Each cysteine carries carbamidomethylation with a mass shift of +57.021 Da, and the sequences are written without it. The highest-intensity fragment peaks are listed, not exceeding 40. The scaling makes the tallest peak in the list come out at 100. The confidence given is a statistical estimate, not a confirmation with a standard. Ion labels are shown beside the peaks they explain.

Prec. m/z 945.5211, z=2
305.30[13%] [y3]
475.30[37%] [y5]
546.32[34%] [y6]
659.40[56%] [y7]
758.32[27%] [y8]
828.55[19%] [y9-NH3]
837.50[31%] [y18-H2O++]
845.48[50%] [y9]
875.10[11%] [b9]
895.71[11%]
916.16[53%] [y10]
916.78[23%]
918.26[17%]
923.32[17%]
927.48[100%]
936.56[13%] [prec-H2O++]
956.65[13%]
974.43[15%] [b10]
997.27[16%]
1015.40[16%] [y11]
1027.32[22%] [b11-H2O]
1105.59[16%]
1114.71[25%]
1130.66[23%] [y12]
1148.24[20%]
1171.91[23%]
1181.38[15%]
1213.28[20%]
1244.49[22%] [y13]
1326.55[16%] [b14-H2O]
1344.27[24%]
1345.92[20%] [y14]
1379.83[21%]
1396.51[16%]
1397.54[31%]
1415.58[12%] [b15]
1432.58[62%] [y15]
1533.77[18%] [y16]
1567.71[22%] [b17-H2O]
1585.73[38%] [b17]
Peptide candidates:
- VVSATSTNDVASVLAGLTGK	0.99
Mods: none
Formula: C80H140N22O30
Precursor mass error: +9.0 ppm
Cleavages seen: 13 of 19
Stretches of unproven order: V1-A4, G16-L17, T18-K20

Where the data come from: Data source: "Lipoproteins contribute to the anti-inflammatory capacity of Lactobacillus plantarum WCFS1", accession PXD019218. Source species: Lactiplantibacillus plantarum WCFS1. Recorded for this sample: strain: WCFS1; material: culture supernatant proteins; medium: chemically defined medium; extract: TCA precipitation, SDS-PAGE gel slices; genotype: lgt deletion mutant; fraction: gel slice 5. Proteins were proteolysed with trypsin. For these measurements the instrument was LTQ Orbitrap and fragmentation was done by CID. Fragments were measured at unit resolution, so match them within 0.5 m/z.